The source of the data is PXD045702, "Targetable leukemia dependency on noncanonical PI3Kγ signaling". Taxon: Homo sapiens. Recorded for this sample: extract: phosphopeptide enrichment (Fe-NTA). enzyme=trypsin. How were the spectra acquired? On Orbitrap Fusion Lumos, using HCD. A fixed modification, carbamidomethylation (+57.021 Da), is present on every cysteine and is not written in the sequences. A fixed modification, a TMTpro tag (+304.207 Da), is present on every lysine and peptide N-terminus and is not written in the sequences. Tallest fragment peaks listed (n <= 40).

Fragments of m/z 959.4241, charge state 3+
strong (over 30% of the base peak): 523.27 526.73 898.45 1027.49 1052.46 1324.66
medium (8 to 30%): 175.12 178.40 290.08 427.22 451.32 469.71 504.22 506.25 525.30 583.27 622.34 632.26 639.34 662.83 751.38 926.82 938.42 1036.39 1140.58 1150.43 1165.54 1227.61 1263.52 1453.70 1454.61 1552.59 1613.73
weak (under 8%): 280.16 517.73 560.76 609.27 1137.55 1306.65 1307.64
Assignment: GYNS[+79.9663]DDNLCEPSLEFEVPNHR - 0.99
Mods: phosphorylation on S4 | Elemental formula: C113[13C]7H180N31[15N]2O45PS | Intensity explained: 77% | Backbone bonds with an ion: 15 of 20 | Protein match: Protein Daple (CCDC88C, Q9P219) | Organism: Homo sapiens | Neutral mass: 2875.250 Da
Ion assignments:
y1+: 175.12
y4+: 523.27
y5+: 622.34
y6+: 751.38
y7+: 898.45
y8+: 1027.49
y9+: 1140.58
y10+: 1227.61
y11+: 1324.66
y11++: 662.83
y12+: 1453.70
y13+: 1613.73
b2+: 525.30
b3+: 639.34
b6+: 1036.39
b7+: 1150.43
b8+: 1263.52
b10+: 1552.59
y4-NH3+: 506.25
y11-H2O+: 1306.65
y11-NH3+: 1307.64
b6-H3PO4+: 938.42
b7-H3PO4+: 1052.46
b8-H3PO4+: 1165.54
b10-H3PO4+: 1454.61
internal CE: 290.08
internal EPSL: 427.22